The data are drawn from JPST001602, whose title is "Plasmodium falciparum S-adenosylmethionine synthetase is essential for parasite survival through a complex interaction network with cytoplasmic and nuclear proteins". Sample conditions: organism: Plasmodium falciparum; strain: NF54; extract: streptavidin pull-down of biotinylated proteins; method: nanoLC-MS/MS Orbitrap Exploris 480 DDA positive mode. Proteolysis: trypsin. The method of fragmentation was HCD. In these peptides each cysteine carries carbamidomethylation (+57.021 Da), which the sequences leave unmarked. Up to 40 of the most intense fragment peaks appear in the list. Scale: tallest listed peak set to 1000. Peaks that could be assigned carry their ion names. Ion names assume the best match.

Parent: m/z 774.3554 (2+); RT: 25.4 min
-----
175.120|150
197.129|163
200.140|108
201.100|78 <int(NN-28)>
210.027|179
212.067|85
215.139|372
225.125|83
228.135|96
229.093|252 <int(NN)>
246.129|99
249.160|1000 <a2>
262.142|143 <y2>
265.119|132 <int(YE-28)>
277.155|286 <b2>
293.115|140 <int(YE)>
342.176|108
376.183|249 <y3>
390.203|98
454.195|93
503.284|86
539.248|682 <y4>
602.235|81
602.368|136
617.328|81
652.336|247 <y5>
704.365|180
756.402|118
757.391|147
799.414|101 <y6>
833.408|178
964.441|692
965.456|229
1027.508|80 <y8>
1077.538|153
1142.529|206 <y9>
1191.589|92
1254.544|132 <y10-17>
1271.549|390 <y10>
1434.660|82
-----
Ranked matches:
1. IYEDNNFIYNDK: confident
Modified residues: none; Monoisotopic mass: 1546.6940 Da; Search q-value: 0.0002